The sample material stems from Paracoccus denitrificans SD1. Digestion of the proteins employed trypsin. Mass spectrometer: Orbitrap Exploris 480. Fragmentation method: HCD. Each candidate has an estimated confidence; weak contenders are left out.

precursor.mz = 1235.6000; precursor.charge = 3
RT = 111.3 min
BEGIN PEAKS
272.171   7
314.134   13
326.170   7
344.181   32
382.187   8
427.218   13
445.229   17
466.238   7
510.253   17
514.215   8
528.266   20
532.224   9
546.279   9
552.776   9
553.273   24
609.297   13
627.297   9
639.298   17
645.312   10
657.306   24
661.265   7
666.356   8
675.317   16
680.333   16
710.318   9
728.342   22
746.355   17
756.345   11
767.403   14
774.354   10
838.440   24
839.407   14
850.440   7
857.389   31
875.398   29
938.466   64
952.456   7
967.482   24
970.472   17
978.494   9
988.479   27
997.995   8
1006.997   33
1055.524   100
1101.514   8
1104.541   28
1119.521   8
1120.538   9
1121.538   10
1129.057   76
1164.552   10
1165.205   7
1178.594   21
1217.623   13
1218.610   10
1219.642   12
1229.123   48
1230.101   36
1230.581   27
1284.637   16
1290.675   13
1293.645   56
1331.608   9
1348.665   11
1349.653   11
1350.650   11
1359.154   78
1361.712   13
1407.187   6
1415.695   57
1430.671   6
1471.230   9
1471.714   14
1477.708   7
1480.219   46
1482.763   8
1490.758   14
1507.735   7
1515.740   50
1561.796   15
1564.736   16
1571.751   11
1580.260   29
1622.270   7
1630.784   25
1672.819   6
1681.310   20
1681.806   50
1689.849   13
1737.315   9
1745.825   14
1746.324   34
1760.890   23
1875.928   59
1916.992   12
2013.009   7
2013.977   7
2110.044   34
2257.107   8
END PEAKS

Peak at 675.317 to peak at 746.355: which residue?
Subtraction gives 71.038, which matches the residue mass of alanine (A) (71.037).

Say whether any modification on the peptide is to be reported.
Modifications to report: none.

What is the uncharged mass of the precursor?
3703.778 Da, from (m/z − 1.00728) × 3.

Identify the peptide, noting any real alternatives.
TLETTEAELMETVFPHPTLSEMLHEATLSAYGR
Assignment confidence: secure
Runners-up: none found

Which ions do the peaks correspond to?
y4 = 466.238; y5 = 553.273; y6 = 666.356; y7 = 767.403; y8 = 838.440; y9 = 967.482; y10 = 1104.541; y10²⁺ = 552.776; y11 = 1217.623; y12 = 1348.665; y13 = 1477.708; y14 = 1564.736; y15²⁺ = 839.407; y17 = 1875.928; y17²⁺ = 938.466; y18²⁺ = 1006.997; y19 = 2110.044; y19²⁺ = 1055.524; y20 = 2257.107; y20²⁺ = 1129.057; y21²⁺ = 1178.594; y22²⁺ = 1229.123; y23²⁺ = 1293.645; y24²⁺ = 1359.154; y25²⁺ = 1415.695; y26²⁺ = 1480.219; y27²⁺ = 1515.740; y28²⁺ = 1580.260; y29²⁺ = 1630.784; y30²⁺ = 1681.310; y31²⁺ = 1745.825; b3 = 344.181; b4 = 445.229; b5 = 546.279; b6 = 675.317; b7 = 746.355; b8 = 875.398; b9 = 988.479; b10 = 1119.521; b31²⁺ = 1737.315; y14-NH3²⁺ = 774.354; y18-H2O²⁺ = 997.995; y20-NH3²⁺ = 1120.538; y23-H2O²⁺ = 1284.637; y24-NH3²⁺ = 1350.650; y25-NH3²⁺ = 1407.187; y26-NH3²⁺ = 1471.714; y28-NH3²⁺ = 1571.751; y29-NH3²⁺ = 1622.270; b3-H2O = 326.170; b4-H2O = 427.218; b5-H2O = 528.266; b6-H2O = 657.306; b7-H2O = 728.342; b8-H2O = 857.389; b9-H2O = 970.472; b10-H2O = 1101.514; b12-H2O = 1331.608; b13-H2O = 1430.671; FPH internal = 382.187; y30²⁺+i = 1681.806; y31²⁺+i = 1746.324

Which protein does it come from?
Dihydrolipoyl dehydrogenase (Pden_0611, A1AZM9), residues 427 to 459.

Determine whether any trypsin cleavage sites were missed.
None present.

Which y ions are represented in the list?
y4, y5, y6, y7, y8, y9, y10, y11, y12, y13, y14, y15, y17, y18, y19, y20, y21, y22, y23, y24, y25, y26, y27, y28, y29, y30 and y31.